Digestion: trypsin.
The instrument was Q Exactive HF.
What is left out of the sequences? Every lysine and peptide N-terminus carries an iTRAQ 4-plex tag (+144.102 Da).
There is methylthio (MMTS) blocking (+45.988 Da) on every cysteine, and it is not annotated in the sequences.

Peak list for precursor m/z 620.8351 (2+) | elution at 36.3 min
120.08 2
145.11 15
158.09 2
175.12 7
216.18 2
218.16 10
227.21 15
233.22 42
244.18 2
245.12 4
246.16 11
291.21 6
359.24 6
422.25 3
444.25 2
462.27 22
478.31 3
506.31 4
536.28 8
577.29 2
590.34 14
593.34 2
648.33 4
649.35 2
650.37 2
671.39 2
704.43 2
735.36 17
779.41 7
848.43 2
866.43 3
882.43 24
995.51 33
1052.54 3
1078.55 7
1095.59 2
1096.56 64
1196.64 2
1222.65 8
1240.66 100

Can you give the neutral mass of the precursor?
The value is 1239.656 Da, the product of (m/z − 1.00728) and 2.

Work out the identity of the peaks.
y1 +R = 175.12, y4 +SIS = 462.27, y5 +D = 577.29, y6 +A = 648.33, y7 +S = 735.36, y8 +F = 882.43, y9 +L = 995.51, b1 +T = 246.16, b2 +L = 359.24, b3 +F = 506.31, b4 +S = 593.34, b6 +AD = 779.41, b7 +S = 866.43, y1-NH3 = 158.09, y2-NH3 = 245.12, y4-H2O = 444.25, b7-H2O = 848.43, a1 = 218.16, a3 = 478.31, precursor = 1240.66, imm(F) = 120.08, intact tag = 145.11

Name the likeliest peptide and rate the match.
- TLFSADSISR (confident)

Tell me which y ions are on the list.
y1, y4, y5, y6, y7, y8 and y9.

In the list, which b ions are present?
b1, b2, b3, b4, b6 and b7.